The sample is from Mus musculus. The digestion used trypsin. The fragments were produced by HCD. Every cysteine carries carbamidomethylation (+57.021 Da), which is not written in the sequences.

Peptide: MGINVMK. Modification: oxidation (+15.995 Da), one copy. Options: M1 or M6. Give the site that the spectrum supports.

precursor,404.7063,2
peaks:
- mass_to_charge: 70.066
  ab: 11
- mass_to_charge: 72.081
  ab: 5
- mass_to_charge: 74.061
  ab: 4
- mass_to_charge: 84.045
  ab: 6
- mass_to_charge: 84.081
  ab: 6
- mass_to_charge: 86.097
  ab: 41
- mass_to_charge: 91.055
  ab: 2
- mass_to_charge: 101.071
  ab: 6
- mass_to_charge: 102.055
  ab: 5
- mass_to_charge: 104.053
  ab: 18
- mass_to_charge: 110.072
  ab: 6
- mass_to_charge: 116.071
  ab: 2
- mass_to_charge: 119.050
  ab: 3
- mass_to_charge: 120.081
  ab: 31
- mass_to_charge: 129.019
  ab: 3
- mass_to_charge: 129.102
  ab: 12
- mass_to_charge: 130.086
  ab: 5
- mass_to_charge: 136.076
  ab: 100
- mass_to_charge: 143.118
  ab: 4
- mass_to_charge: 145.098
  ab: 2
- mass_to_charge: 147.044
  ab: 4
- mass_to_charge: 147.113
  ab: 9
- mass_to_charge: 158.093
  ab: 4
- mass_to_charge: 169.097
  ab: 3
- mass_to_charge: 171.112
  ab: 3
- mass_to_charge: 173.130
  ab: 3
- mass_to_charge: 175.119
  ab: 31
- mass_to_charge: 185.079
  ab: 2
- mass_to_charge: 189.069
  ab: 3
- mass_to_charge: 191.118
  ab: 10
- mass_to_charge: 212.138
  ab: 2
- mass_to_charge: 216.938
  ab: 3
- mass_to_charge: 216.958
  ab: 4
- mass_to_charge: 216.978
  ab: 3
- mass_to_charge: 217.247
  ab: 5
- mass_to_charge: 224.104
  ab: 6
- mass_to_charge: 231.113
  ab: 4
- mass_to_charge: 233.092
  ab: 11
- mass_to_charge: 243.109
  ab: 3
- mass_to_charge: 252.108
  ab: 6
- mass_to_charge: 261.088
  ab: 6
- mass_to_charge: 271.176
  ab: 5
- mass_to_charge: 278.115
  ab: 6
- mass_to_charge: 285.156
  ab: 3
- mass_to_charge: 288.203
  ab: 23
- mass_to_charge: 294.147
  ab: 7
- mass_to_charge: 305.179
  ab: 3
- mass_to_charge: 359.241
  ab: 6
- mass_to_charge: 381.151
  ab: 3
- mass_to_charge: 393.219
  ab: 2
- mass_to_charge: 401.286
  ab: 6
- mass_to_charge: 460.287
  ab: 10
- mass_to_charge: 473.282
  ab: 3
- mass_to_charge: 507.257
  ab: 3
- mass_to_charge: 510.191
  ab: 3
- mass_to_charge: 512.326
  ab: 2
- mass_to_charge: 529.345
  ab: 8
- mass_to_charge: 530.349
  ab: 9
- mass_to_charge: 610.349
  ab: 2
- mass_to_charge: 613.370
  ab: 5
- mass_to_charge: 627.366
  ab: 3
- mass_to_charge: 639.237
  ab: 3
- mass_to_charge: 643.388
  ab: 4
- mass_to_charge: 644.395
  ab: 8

M6 is the site: MGINVM(ox)K. Supporting ion data: b2 at 189.069, y2 at 294.147 and y4 at 507.257. Fit: M6, not M1.

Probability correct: 99%
Peak labels: 72.081 is imm V | 84.081 is imm K-NH3 | 86.097 is imm L/I | 104.053 is imm M | 129.102 is y1-H2O | 130.086 is y1-NH3 | 147.113 is y1 | 189.069 is b2 | 294.147 is y2 | 393.219 is y3 | 507.257 is y4 | 613.370 is y6-CH4SO
Likely interfering peptide: NHEEEITALR (3+), giving 175.119 is y1 | 252.108 is b2 | 288.203 is y2 | 359.241 is y3 | 381.151 is b3 | 460.287 is y4 | 510.191 is b4 | 639.237 is b5